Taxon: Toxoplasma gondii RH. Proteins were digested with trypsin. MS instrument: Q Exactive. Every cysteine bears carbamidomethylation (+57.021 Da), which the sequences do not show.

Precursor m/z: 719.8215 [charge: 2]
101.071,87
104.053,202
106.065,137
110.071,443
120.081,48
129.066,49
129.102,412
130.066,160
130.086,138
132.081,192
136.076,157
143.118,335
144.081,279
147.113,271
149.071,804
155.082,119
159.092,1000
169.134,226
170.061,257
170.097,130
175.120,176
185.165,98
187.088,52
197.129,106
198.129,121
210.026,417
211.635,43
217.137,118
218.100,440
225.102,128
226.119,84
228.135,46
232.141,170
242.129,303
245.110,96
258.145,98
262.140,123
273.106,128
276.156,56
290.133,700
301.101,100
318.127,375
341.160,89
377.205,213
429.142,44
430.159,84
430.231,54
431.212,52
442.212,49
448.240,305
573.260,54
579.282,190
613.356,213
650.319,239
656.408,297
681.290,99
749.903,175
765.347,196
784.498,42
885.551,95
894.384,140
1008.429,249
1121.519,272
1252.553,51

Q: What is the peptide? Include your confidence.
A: WMLNEDAMATEK, probability 99%

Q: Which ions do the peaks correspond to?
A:
ion	m/z
imm(M)	104.05
y1-H2O+	129.10
y1-NH3+	130.09
y1+	147.11
imm(W)	159.09
y2-H2O+	258.15
y2+	276.16
a2+	290.13
b2+	318.13
y3+	377.21
internal NEDA	430.16
y4-H2O+	430.23
b3+	431.21
y4+	448.24
y5+	579.28
y6+	650.32
y7+	765.35
y8+	894.38
y9+	1008.43
y10+	1121.52
y11+	1252.55